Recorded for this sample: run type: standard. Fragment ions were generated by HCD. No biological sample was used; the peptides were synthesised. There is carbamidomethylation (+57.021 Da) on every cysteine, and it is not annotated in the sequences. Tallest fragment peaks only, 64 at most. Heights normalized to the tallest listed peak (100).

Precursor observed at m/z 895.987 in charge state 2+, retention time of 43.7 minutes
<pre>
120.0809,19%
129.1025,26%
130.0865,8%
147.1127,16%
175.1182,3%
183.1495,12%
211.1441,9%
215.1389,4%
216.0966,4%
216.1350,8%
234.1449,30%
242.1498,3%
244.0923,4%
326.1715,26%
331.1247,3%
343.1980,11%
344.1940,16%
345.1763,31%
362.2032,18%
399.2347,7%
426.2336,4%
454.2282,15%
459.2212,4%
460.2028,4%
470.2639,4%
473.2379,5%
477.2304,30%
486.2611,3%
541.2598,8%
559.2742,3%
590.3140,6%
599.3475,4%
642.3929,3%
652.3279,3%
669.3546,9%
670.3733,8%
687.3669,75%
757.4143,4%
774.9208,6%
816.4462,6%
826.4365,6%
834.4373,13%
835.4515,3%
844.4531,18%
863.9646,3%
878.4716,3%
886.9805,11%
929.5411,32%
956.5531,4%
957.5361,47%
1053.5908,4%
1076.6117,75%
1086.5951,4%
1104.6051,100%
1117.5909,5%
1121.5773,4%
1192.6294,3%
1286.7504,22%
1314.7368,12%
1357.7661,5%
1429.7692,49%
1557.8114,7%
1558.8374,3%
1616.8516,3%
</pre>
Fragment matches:
  147.11 y1
  234.14 y2
  362.20 y3
  477.23 y4
  590.31 y5
  687.37 y6
  834.44 y7
  1121.58 y10
  1192.63 y11
  774.92 y14(2+)
  399.23 b3
  599.35 b5
  757.41 b7
  844.45 b8
  957.54 b9
  1104.61 b10
  1314.74 b12
  1429.77 b13
  129.10 y1-H2O
  130.09 y1-NH3
  216.14 y2-H2O
  344.19 y3-H2O
  345.18 y3-NH3
  459.22 y4-H2O
  460.20 y4-NH3
  669.35 y6-H2O
  826.44 b8-H2O
  470.26 b9-H2O(2+)
  1086.60 b10-H2O
  215.14 a2
  929.54 a9
  1076.61 a10
  1286.75 a12
  886.98 precursor-H2O(2+)
  183.15 int PL-CO
  211.14 int PL
  216.10 int QS
  244.09 int DQ
  326.17 int PLD
  331.12 int DQS
  454.23 int PLDQ
  473.24 int FPLD
  541.26 int PLDQS
  120.08 Imm-F
Best match: IERSLASSLFPLDQSK - firm
Modified residues: none
Bonds covered: 13 of 15
Measured neutral mass: 1789.959 Da
Residues whose order the peaks leave open: I1-E2, S4-L5